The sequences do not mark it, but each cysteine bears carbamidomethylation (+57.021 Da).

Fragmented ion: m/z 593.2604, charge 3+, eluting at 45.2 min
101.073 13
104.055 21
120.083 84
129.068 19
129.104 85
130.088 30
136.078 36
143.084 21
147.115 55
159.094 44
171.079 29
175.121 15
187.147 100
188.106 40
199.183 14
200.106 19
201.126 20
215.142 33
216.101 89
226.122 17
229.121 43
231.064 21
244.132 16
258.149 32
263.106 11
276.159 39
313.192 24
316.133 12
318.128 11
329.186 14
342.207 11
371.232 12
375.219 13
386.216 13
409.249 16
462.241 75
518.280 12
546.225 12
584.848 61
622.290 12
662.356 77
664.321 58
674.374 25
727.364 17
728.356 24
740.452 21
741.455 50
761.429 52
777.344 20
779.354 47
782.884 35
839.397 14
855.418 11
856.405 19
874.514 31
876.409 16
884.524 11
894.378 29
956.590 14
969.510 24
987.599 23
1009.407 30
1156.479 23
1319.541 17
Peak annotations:
* 104.06 = immonium M
* 120.08 = immonium F
* 129.10 = y1-H2O
* 130.09 = y1-NH3
* 136.08 = immonium Y
* 147.12 = y1
* 159.09 = immonium W
* 188.11 = a2
* 216.10 = b2
* 258.15 = y2-H2O
* 276.16 = y2
* 462.24 = y3
* 622.29 = b5
* 664.32 = y5
* 779.35 = y6
* 894.38 = y7
* 1009.41 = y8
* 1156.48 = y9
* 1319.54 = y10
Candidates:
1) NTDKYFDDDAMWEK	99%
PTMs: none
Calculated mass: 1776.7301 Da
Intensity explained: 44%
Cleavages seen: 10 of 13
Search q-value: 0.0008
Residues whose order the peaks leave open: N1-T2, D3-K4, A10-M11
Probably co-isolated: QALLVGSEITR (2+), giving y1 175.12, b2 200.11, b3 313.19, y6 662.36, y7 761.43, y8 874.51, y9 987.60

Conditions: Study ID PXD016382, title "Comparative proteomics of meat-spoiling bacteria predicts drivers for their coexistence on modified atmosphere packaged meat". Recorded for this sample: material: bacterial cells; medium: meat simulation medium; time: exponential growth phase. The proteins were cleaved with trypsin. Acquisition: HCD on Q Exactive HF-X.